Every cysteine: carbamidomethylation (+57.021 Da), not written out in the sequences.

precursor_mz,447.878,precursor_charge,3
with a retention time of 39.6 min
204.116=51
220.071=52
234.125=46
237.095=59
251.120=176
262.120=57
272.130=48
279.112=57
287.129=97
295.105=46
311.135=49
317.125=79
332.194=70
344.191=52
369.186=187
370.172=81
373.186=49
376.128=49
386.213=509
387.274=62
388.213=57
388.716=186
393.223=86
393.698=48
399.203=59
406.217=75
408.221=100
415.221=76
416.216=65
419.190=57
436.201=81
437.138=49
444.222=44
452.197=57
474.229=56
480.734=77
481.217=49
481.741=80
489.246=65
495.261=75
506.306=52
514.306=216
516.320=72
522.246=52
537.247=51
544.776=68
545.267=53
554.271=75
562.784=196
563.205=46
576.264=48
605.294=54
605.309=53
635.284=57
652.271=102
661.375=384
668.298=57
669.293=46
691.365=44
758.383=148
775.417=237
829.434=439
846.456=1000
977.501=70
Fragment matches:
- 251.12: int. FM-CO
- 272.13: y(2)-NH3
- 279.11: int. FM
- 317.13: int. MAN
- 369.19: y(3)-NH3
- 386.21: y(3)
- 388.21: y(6)(2+)
- 415.22: y(7)-NH3(2+)
- 480.73: y(8)-NH3(2+)
- 489.25: y(8)(2+)
- 514.31: y(4)
- 554.27: y(9)-NH3(2+)
- 562.78: y(9)(2+)
- 661.38: y(5)
- 758.38: y(6)-NH3
- 775.42: y(6)
- 829.43: y(7)-NH3
- 846.46: y(7)
- 977.50: y(8)
Match: GCFMANFKPNR
Est. probability: 0.99
PTMs: only the fixed ones | Calculated mass: 1340.6118 Da | Explained intensity: 59% | Backbone bonds with an ion: 7 of 10 | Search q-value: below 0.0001 | Protein's organism: Flavobacterium johnsoniae | Measured neutral mass: 1340.612 Da

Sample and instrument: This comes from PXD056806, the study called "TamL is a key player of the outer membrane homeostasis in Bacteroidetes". Taxonomy: Flavobacterium johnsoniae. The sample: medium: CYE medium. The digestion used trypsin. The instrument used was timsTOF Pro.